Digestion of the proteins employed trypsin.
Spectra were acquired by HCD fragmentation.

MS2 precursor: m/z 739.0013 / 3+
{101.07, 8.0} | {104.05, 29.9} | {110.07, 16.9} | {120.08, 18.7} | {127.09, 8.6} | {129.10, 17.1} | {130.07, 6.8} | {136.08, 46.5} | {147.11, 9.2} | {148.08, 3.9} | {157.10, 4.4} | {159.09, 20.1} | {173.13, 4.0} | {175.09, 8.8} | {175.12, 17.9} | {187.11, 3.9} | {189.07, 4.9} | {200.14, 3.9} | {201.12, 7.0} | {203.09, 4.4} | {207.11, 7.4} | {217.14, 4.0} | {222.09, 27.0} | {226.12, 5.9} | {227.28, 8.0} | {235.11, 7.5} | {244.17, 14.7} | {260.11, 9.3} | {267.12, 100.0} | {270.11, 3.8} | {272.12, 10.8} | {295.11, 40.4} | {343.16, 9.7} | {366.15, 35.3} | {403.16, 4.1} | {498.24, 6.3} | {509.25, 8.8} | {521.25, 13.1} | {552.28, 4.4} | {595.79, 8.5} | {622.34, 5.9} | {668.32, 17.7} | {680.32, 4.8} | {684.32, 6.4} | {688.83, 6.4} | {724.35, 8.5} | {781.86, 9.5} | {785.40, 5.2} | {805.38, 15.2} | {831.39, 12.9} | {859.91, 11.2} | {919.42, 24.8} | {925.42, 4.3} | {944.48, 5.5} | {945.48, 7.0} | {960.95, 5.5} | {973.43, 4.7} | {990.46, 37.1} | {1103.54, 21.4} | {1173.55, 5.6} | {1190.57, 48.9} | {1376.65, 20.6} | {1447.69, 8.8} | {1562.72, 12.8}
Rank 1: MYAMGVDAWSLANHFSQMR
Estimated confidence: 99%
Close rivals: -
Modified residues: none; Formula: C97H143N27O27S3; Calculated monoisotopic mass: 2213.9809 Da; Explained intensity: 84%; Order not shown by the fragments: M1-Y2, S16-M18
Fragment assignments: 267.12 a2 | 1190.57 y10 | 136.08 immonium Y | 295.11 b2 | 990.46 y8 | 366.15 b3 | 104.05 immonium M | 919.42 y7 | 1103.54 y9 | 1376.65 y11 | 159.09 immonium W | 120.08 immonium F | 175.12 y1 | 668.32 y5 | 129.10 int(GV-CO) | 110.07 immonium H | 805.38 y6 | 521.25 y4 | 831.39 y14(2+) | 1562.72 y13 | 859.91 y15(2+) | 272.12 int(GVD) | 343.16 int(GVDA) | 781.86 y13(2+) | 260.11 int(QM) | 175.09 int(AM-CO) | 1447.69 y12 | 595.79 y10(2+) | 724.35 y12(2+) | 101.07 immonium Q | 235.11 int(YA) | 207.11 int(YA-CO) | 201.12 int(SL) | 688.83 y11(2+) | 1173.55 y10-NH3 | 960.95 y17(2+) | 189.07 int(MG) | 680.32 y11-NH3(2+) | 973.43 y8-NH3 | 157.10 int(GV) | 203.09 int(AM) | 552.28 y9(2+) | 925.42 y16(2+) | 403.16 int(MGVD) | 173.13 int(SL-CO)